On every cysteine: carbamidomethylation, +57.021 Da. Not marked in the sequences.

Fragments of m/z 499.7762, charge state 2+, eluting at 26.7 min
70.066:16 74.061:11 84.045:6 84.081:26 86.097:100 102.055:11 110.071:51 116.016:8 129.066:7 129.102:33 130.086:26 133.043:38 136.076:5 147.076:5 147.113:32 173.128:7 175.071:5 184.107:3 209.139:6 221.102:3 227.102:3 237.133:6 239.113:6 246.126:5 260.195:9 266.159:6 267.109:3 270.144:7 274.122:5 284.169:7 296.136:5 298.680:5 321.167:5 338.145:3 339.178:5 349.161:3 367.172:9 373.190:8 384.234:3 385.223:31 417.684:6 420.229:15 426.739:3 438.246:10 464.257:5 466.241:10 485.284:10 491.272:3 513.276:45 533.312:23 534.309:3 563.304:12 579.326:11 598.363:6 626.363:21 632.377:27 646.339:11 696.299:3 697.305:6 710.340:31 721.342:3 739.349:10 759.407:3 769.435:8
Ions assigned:
* 147.113 = y1
* 260.195 = y2
* 420.229 = y3
* 533.312 = y4
* 632.377 = y5
* 769.435 = y6
* 385.223 = y6(2+)
* 464.257 = y8(2+)
* 129.066 = b2
* 367.172 = b4
* 466.241 = b5
* 579.326 = b6
* 739.349 = b7
* 129.102 = y1-H2O
* 130.086 = y1-NH3
* 426.739 = y7-H2O(2+)
* 349.161 = b4-H2O
* 721.342 = b7-H2O
* 339.178 = a4
* 438.246 = a5
* 209.139 = internal-HV-CO
* 221.102 = internal-TH-H2O
* 237.133 = internal-HV
* 239.113 = internal-TH
* 246.126 = internal-LC-CO
* 274.122 = internal-LC
* 296.136 = internal-GTH
* 373.190 = internal-VLC
* 74.061 = T immonium
* 84.081 = K-NH3 immonium
* 86.097 = L/I immonium
* 110.071 = H immonium
* 133.043 = C(cam) immonium
Peptide candidates:
  AGTHVLCIK, high
Modified residues: only the fixed ones
Elemental formula: C43H75N13O12S
Explained intensity: 67%
Protein: pyruvate carboxylase (MEDL_25754, A0A8S3RTJ0)
Species: Mytilus edulis
Residues whose order the peaks leave open: none

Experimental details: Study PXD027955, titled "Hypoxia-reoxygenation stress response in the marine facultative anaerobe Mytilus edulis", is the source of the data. The sample comes from Mytilus edulis. Conditions of this sample: material: digestive gland mitochondria; extract: phosphoprotein enrichment; treatment: hypoxia-reoxygenation (10 min anoxia, 15 min reoxygenation). Cleaved with trypsin. Source instrument: Q Exactive.